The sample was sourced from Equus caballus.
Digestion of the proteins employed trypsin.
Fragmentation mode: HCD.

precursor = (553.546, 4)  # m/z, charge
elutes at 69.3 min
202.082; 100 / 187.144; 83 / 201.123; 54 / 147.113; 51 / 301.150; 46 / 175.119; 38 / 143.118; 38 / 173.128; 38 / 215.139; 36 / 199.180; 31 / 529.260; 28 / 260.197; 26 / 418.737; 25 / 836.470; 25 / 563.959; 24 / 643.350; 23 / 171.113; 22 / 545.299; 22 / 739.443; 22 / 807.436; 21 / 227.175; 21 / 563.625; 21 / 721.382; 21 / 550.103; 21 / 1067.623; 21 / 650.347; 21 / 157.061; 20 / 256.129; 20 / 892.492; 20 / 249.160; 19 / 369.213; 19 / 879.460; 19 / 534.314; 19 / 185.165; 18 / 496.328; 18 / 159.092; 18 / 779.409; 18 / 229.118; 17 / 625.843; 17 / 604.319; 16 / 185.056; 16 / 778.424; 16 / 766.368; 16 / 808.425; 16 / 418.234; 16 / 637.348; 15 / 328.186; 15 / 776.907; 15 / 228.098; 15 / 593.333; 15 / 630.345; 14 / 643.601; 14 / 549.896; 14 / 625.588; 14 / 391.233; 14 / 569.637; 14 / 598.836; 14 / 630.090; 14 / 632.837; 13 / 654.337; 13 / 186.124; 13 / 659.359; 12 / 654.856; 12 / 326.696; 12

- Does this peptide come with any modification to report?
  Negative.

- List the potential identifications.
  SNVLDIQGSTEGSAIKDHVLK
Conf.: confident

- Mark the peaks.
  147.113 is y1, 185.056 is b2-17, 202.082 is b2, 260.197 is y2, 301.150 is b3, 328.186 is int(VLD), 496.328 is y4, 529.260 is b5, 534.314 is y10^2+, 593.333 is y5-18, 598.836 is y11^2+, 721.382 is y14^2+, 739.443 is y6, 776.907 is y15-17^2+, 1067.623 is y10

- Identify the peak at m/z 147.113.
  That peak, m/z 147.113, is y1: the last residue (K), charge 1+.

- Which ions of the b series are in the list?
  b2, b3 and b5.